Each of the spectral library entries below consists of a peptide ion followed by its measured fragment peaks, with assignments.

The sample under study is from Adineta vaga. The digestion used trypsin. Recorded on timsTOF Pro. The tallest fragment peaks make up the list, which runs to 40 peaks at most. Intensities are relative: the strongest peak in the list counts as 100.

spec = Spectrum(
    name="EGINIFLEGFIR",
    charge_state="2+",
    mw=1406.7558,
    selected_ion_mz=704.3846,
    ions={254.148: 2, 282.147: (3, "b3-H2O"), 347.109: 2, 351.169: 3, 368.193: 3, 369.178: 5, 369.201: 4, 396.189: (10, "b4-H2O"), 397.181: 13, 414.198: (16, "b4"), 435.272: (4, "y3"), 447.226: (4, "internal FLEG"), 464.249: 3, 481.274: 6, 482.264: 7, 492.294: (25, "y4"), 493.315: 3, 499.287: (9, "a5"), 509.274: (16, "b5-H2O"), 510.268: 8, 511.259: 2, 527.283: (11, "b5"), 546.303: (3, "y9-NH3^2+"), 611.323: 2, 621.338: (26, "y5"), 622.355: 5, 629.333: 3, 646.364: 2, 656.325: 2, 656.347: (4, "b6-H2O"), 657.322: (4, "b6-NH3"), 695.882: 3, 734.420: (48, "y6"), 787.434: (3, "b7"), 863.485: (3, "y7-H2O"), 881.489: (100, "y7"), 891.472: 5, 994.573: (20, "y8"), 1108.613: (20, "y9"), 1119.578: 4}
)
Conf.: 99%

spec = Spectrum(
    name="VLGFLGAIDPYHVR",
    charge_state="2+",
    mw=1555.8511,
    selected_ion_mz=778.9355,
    ions={270.180: (8, "b3"), 270.191: 6, 315.211: 5, 318.180: (9, "internal LGF"), 389.255: (26, "a4"), 411.245: (5, "y3"), 417.249: (13, "b4"), 443.266: 4, 446.240: 7, 457.319: 5, 470.260: 4, 485.312: 5, 502.339: (7, "a5"), 514.268: (4, "y9^2+"), 530.336: (10, "b5"), 531.337: 12, 545.308: 7, 559.368: 4, 560.360: 4, 570.814: (5, "y10^2+"), 571.815: 6, 575.312: 4, 587.360: (4, "b6"), 630.406: 4, 654.339: (7, "y5-NH3"), 658.391: (8, "b7"), 671.360: (100, "y5"), 729.393: (6, "y13^2+"), 755.357: 4, 770.426: (4, "prec-NH3^2+"), 772.476: 4, 786.391: (36, "y6"), 899.467: (29, "y7"), 970.513: (21, "y8"), 1011.519: 4, 1027.535: (57, "y9"), 1140.612: (26, "y10"), 1287.698: (4, "y11"), 1344.707: (6, "y12"), 1346.703: 8}
)
Conf.: 99%

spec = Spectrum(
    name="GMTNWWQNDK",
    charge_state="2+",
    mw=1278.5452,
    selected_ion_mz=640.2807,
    ions={328.165: 5, 358.155: 12, 376.183: (39, "y3"), 386.154: (5, "b4-H2O"), 402.181: 8, 429.186: (6, "internal WQN"), 470.185: 8, 486.237: (20, "y4-H2O"), 487.218: (29, "y4-NH3"), 504.244: (40, "y4"), 538.244: 6, 544.238: 8, 545.196: 5, 545.215: 15, 562.250: 7, 589.306: 13, 610.277: 6, 622.759: 13, 623.252: 5, 623.269: 12, 631.768: (22, "prec-NH3^2+"), 655.283: 6, 673.294: (20, "y5-NH3"), 690.324: (100, "y5"), 713.275: 5, 720.367: 5, 721.371: 8, 731.300: 12, 748.329: 7, 773.429: 7, 859.380: (9, "y6-NH3"), 870.400: 6, 876.402: (49, "y6"), 886.385: 5, 973.414: (6, "y7-NH3"), 975.428: 6, 990.436: (28, "y7"), 993.456: 7, 1075.470: 6, 1091.492: (31, "y8")}
)
Conf.: 99%

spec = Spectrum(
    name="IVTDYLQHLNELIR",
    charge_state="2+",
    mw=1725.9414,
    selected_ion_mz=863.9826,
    ions={244.164: 9, 256.095: 12, 385.136: 17, 423.238: 12, 482.152: 17, 493.229: (16, "internal TDYL"), 500.163: 100, 552.278: 30, 564.299: (11, "a5"), 585.251: 20, 592.294: (16, "b5"), 601.335: 13, 606.312: 9, 613.246: 65, 644.372: (25, "y5"), 649.864: (21, "y10^2+"), 684.282: 41, 705.384: (13, "b6"), 707.880: 7, 757.454: (56, "y6"), 757.902: (43, "y12^2+"), 758.470: 14, 807.431: (10, "y13^2+"), 807.942: 13, 813.325: 16, 833.440: (13, "b7"), 844.491: 21, 854.971: (17, "prec-H2O^2+"), 866.469: 75, 872.449: 9, 884.363: 18, 894.512: (38, "y7"), 915.530: 34, 970.496: (13, "b8"), 971.393: 10, 1022.572: (31, "y8"), 1044.571: 19, 1115.602: 49, 1135.657: (22, "y9"), 1180.660: 28}
)
Conf.: 99%

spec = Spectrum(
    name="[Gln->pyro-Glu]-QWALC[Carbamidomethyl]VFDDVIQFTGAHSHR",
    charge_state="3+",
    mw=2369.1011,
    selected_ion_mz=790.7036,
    ions={270.124: (6, "a2"), 298.120: (13, "b2"), 341.158: (7, "a3"), 345.159: (5, "internal ALC[Carbamidomethyl]"), 369.157: (73, "b3"), 378.133: (8, "internal FDD"), 399.210: (5, "y3"), 454.247: (32, "a4"), 477.201: (7, "internal VFDD"), 482.240: (56, "b4"), 499.267: 16, 520.757: (6, "y9^2+"), 536.270: (13, "y4"), 551.263: 25, 576.268: 11, 626.833: (7, "y11^2+"), 630.299: 18, 642.271: (25, "b5"), 644.270: 7, 650.332: 14, 664.329: (9, "y6"), 667.996: (10, "y17^3+"), 668.324: 15, 684.350: (9, "y12^2+"), 684.845: 15, 689.350: 6, 736.302: 6, 741.338: (7, "b6"), 741.860: (40, "y13^2+"), 765.373: (24, "y7"), 806.884: (7, "y14-NH3^2+"), 815.392: (92, "y14^2+"), 864.928: (85, "y15^2+"), 912.444: (27, "y8"), 936.440: (7, "y16-NH3^2+"), 944.941: (100, "y16^2+"), 1001.482: (23, "y17^2+"), 1019.572: 8, 1040.507: (22, "y9"), 1153.589: (7, "y10")}
)
Conf.: 99%